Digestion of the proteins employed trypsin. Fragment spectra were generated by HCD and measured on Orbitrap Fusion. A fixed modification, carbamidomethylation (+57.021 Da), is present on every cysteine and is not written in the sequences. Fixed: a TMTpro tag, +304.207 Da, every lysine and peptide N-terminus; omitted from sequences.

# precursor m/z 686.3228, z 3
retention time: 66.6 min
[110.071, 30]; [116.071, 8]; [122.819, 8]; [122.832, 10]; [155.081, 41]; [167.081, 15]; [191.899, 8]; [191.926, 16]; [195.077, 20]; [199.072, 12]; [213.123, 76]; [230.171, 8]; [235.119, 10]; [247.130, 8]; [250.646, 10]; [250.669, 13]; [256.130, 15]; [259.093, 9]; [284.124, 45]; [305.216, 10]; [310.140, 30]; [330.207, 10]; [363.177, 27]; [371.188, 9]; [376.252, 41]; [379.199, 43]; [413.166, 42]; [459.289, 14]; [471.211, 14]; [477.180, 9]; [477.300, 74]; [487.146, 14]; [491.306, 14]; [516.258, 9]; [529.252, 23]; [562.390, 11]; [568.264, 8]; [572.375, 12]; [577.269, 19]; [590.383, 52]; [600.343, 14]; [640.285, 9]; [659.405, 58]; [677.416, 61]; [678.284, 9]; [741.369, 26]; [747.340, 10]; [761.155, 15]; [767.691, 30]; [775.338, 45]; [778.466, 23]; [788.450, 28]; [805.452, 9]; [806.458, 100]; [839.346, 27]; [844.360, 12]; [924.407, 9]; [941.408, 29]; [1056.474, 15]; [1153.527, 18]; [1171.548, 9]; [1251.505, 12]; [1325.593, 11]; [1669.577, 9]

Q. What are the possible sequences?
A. ATLSEPGEEPQHPS(+79.97)PP
Probability: 0.99

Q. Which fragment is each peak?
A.
806.46 b5+
213.12 y2+
477.30 b2+
677.42 b4+
659.41 b4-H2O+
590.38 b3+
284.12 int. EPG
379.20 y4-H3PO4+
413.17 int. EPGE
376.25 b1+
155.08 int. PG
110.07 imm(H)
788.45 b5-H2O+
363.18 int. PQH
839.35 y7+
741.37 y7-H3PO4+
778.47 a5+
577.27 y11-H3PO4++
1153.53 y11-H3PO4+
1056.47 y10-H3PO4+
459.29 b2-H2O+
1251.51 y11+
572.38 b3-H2O+
562.39 a3+
235.12 int. HP
305.22 tag ion
371.19 y7-H3PO4++
516.26 y5-H3PO4+
477.18 y4+
259.09 int. EE
116.07 y1+